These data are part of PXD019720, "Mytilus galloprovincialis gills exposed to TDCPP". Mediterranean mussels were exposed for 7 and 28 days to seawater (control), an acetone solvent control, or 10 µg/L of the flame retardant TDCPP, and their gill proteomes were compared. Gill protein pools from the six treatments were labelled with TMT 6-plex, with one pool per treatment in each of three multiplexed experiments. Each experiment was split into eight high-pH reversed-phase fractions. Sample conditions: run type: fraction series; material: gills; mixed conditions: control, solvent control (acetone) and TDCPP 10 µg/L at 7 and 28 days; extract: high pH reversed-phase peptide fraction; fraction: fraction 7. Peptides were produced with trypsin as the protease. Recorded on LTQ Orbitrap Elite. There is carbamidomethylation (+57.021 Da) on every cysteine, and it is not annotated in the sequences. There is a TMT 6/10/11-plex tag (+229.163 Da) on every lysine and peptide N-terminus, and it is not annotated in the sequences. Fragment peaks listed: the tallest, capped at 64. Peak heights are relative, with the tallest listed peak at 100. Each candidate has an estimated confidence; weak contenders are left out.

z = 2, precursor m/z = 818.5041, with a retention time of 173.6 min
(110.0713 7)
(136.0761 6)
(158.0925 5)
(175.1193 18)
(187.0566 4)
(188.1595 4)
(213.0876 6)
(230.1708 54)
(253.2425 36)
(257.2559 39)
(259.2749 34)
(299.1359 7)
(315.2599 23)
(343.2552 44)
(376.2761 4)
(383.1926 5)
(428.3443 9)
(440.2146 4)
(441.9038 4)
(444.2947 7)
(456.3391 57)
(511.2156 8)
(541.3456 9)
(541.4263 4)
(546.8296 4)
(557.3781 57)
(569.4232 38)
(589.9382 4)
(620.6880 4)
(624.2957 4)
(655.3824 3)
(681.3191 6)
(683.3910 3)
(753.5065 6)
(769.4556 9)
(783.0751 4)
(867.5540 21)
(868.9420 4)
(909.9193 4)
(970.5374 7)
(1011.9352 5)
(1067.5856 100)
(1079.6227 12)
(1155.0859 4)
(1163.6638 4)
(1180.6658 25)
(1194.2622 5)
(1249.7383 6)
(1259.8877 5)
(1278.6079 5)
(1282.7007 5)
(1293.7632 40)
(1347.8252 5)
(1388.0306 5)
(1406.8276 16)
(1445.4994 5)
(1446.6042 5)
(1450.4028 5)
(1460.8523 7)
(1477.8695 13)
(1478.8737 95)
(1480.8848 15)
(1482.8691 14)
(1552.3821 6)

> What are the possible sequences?
LLLPSNPDIGVLR
Confidence: very high

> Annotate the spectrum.
y1-NH3+ 158.09
y1+ 175.12
internal PD 213.09
intact tag 230.17
internal PSN 299.14
a1+ 315.26
b1+ 343.26
internal PDIG 383.19
a2+ 428.34
internal NPDI 440.21
y4+ 444.29
b2+ 456.34
internal PSNPD 511.22
a3+ 541.43
y5+ 557.38
b3+ 569.42
internal PSNPDI 624.30
y6-NH3+ 655.38
b5+ 753.51
y7+ 769.46
b6+ 867.55
y9+ 970.54
y10+ 1067.59
b8+ 1079.62
y11+ 1180.67
b10+ 1249.74
y12+ 1293.76

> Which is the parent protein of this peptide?
Cilia- and flagella-associated protein 206 (MGAL_10B006720, A0A8B6GA24), residues 429 to 441.

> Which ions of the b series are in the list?
b1, b2, b3, b5, b6, b8 and b10.

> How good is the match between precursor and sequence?
Expected m/z 818.5034; deviation +0.9 ppm.

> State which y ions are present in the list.
y1, y4, y5, y7, y9, y10, y11 and y12.